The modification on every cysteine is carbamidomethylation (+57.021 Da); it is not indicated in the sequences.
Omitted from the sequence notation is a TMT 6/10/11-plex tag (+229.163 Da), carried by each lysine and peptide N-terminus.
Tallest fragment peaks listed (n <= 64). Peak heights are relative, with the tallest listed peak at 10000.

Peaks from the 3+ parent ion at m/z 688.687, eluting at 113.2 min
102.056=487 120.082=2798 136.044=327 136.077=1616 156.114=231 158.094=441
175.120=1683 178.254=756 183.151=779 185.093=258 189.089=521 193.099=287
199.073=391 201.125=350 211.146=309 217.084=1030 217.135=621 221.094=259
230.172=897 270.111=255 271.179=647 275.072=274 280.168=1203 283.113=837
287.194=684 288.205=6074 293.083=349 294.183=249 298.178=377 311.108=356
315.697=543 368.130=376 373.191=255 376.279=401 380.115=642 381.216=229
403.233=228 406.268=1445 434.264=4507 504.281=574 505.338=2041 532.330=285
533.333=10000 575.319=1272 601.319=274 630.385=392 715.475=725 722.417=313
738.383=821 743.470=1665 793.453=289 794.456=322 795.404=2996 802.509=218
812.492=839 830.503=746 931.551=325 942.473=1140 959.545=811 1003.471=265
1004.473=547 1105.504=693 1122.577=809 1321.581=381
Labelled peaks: y1 +R 175.120; y2 +L 288.205; y3 +D 403.233; y4 +T 504.281; y5 +A 575.319; y6 +Y 738.383; y7 +G 795.404; y8 +F 942.473; y9 +M[Dioxidation] 1105.504; y11 +SE 1321.581; b1 +G 287.194; b2 +F 434.264; b3 +V 533.333; b4 +P 630.385; b5 +L 743.470; b6 +S 830.503; b7 +E 959.545; b8 +M[Dioxidation] 1122.577; y1-NH3 158.094; y2-NH3 271.179; b6-H2O 812.492; a2 406.268; a3 505.338; a5 715.475; a6 802.509; a7 931.551; PL-CO internal 183.151; SE-CO internal 189.089; GY-CO internal 193.099; SE-H2O internal 199.073; LS internal 201.125; PL internal 211.146; SE internal 217.084; GY internal 221.094; EM[Dioxidation]-H2O internal 275.072; PLS-H2O internal 280.168; M[Dioxidation]F-CO internal 283.113; EM[Dioxidation] internal 293.083; PLS internal 298.178; M[Dioxidation]F internal 311.108; M[Dioxidation]FG internal 368.130; SEM[Dioxidation] internal 380.115; E immonium 102.056; F immonium 120.082; Y immonium 136.077; whole tag 230.172
Putative peptide: GFVPLSEM[Dioxidation]FGYATDLR (probable)
Mods: dioxidation on M8 | Elemental formula: C91[13C]4H143N20[15N]O28S | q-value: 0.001 | Source protein: Elongation factor G (fusA, B8G1W3) | Taxon: Desulfitobacterium hafniense | Precursor neutral mass: 2063.039 Da

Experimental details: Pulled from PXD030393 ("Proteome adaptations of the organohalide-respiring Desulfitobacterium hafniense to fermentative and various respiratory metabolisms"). The sample was prepared from Desulfitobacterium hafniense DCB-2. Recorded for this sample: strain: DCB-2; material: cells; extract: OFF-Gel peptide fraction; fraction: 02. The enzyme used for digestion was trypsin. These are HCD spectra acquired on Orbitrap Fusion Lumos.